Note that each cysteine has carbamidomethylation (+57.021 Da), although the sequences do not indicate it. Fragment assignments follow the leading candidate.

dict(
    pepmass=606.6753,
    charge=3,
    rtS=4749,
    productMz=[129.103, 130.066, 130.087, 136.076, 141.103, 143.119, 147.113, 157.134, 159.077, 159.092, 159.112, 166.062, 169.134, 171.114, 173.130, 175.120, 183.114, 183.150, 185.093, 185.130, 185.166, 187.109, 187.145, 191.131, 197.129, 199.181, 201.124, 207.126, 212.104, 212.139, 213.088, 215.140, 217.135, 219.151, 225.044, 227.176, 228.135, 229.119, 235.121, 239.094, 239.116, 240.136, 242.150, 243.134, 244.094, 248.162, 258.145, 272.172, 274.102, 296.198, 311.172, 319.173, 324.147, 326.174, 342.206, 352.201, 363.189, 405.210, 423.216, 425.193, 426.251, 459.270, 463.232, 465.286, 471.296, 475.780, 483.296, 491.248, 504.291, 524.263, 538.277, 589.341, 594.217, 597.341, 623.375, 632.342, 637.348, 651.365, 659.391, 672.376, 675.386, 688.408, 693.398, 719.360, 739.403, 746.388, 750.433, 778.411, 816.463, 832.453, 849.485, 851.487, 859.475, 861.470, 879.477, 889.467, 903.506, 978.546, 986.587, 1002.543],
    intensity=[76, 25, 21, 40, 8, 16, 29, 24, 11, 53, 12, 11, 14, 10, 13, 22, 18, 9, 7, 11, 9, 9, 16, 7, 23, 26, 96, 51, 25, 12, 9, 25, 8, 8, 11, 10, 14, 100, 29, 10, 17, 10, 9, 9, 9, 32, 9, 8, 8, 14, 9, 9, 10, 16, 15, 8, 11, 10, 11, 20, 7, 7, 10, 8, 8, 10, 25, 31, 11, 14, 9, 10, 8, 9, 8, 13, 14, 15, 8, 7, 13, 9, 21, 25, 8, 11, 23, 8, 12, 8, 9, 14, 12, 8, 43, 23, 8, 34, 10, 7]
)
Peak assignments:
y1-H2O+ 129.103
y2+ 248.162
y5+ 491.248
y1+ 147.113
y7+ 719.360
a2+ 157.134
y9+ 889.467
y1-NH3+ 130.087
b3-NH3+ 296.198
b7+ 816.463
b2+ 185.130
y3+ 363.189
b5+ 589.341
b6+ 688.408
y10+ 1002.543
Leading candidate: AIKEFVQLGLIDGADTK
Confidence in the match: very strong
Could also be: none close
Molecular formula: C82H136N20O26
Theoretical neutral mass: 1816.9935 Da
Share of listed intensity explained: 20%
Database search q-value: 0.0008
Observed mass: 1817.004 Da
Stretches of unproven order: A1-I2, K3-F5, G9-L10, I11-D12, G13-A14

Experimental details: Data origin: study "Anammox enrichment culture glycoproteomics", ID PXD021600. The study's record names Candidatus Kuenenia stuttgartensis and Candidatus Brocadia sapporoensis. Sample conditions: material: enrichment culture biomass. Protein cleavage by trypsin. Precursors were fragmented using HCD; instrument: Q Exactive.